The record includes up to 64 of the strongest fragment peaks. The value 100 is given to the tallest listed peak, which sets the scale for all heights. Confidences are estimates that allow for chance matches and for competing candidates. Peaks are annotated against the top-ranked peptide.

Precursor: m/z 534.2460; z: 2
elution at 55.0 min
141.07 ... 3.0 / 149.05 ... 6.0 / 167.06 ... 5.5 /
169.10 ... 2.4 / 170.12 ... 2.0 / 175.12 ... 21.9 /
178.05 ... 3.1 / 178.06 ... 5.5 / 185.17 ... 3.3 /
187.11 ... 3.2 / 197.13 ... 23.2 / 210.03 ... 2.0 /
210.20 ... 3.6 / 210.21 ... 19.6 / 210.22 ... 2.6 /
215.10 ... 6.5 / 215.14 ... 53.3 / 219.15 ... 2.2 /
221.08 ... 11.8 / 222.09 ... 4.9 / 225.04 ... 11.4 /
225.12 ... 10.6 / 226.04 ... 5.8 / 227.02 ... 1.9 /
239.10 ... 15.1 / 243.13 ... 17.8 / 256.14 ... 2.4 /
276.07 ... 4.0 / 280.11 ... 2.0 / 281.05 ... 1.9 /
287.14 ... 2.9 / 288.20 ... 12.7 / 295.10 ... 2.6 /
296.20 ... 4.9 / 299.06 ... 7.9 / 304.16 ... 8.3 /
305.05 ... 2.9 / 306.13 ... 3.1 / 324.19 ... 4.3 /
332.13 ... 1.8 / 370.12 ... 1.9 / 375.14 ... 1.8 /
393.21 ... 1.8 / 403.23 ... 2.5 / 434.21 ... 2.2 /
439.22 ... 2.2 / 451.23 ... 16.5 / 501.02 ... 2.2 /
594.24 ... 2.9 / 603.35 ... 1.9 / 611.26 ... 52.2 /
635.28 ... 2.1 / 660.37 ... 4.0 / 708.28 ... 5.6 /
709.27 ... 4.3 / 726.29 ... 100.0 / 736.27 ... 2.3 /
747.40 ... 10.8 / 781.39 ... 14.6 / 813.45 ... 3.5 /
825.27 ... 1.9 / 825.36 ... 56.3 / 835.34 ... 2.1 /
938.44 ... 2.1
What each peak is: [(726.29, "y5"), (825.36, "y6"), (215.14, "a2"), (611.26, "y4"), (175.12, "y1"), (243.13, "b2"), (451.23, "y3"), (225.12, "b2-H2O"), (304.16, "y2"), (215.10, "internal-VD"), (708.28, "y5-H2O"), (324.19, "b3-H2O"), (709.27, "y5-NH3"), (276.07, "internal-DC[+57.0215]"), (187.11, "internal-VD-CO"), (306.13, "y4(2+)"), (287.14, "y2-NH3"), (594.24, "y4-NH3"), (434.21, "y3-NH3"), (439.22, "b4-H2O"), (938.44, "y7"), (375.14, "internal-VDC[+57.0215]")]
Candidates:
1. ELVDC[+57.0215]FER (confidence 99%)
PTMs: carbamidomethylation on C5; Calculated monoisotopic mass: 1066.4753 Da; Bonds covered: 7 of 7; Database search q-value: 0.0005; Protein's organism: Mus musculus; Stretches of unproven order: none

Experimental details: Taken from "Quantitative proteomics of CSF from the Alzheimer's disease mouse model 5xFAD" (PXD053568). In terms of species, the sample is from Mus musculus. Sample details: material: cerebrospinal fluid. Cleavage enzyme: trypsin. MS instrument: Q Exactive HF | fragmentation: HCD.